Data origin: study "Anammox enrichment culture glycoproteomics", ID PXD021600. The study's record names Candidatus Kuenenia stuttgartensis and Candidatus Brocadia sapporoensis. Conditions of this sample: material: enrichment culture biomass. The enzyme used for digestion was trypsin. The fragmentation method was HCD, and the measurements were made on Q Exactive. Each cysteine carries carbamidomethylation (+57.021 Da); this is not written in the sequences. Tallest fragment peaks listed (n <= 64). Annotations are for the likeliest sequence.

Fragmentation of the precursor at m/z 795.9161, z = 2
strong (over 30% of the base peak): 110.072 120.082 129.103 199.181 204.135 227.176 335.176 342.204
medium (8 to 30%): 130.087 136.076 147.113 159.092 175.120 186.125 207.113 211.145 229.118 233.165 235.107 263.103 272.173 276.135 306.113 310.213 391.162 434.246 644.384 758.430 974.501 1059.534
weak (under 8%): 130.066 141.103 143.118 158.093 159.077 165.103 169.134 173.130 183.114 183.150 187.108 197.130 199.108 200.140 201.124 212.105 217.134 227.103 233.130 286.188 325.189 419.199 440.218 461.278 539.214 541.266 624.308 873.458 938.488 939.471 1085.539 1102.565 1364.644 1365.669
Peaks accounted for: 199.181 is a2; 120.082 is immonium F; 335.176 is y3; 342.204 is b3; 129.103 is y1-H2O; 227.176 is b2; 204.135 is y2; 235.107 is int DF-CO; 644.384 is y6; 147.113 is y1; 974.501 is y9; 434.246 is y4; 276.135 is int FQ; 130.087 is y1-NH3; 758.430 is y7; 310.213 is int PLV; 263.103 is int DF; 211.145 is int PL; 229.118 is int ID; 391.162 is int DFQ; 186.125 is y2-H2O; 201.124 is int ID-CO; 873.458 is y8; 1102.565 is y10; 183.150 is int PL-CO; 325.189 is int NPL; 212.105 is int NP; 440.218 is int DNPL; 1085.539 is y10-NH3; 187.108 is y2-NH3
What it could be:
- IIDFQTDNPLVMGK (0.99)
Explained intensity: 68%
Bond coverage: 11 of 13
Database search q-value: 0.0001
Order not fixed by the main ion series: P9-L10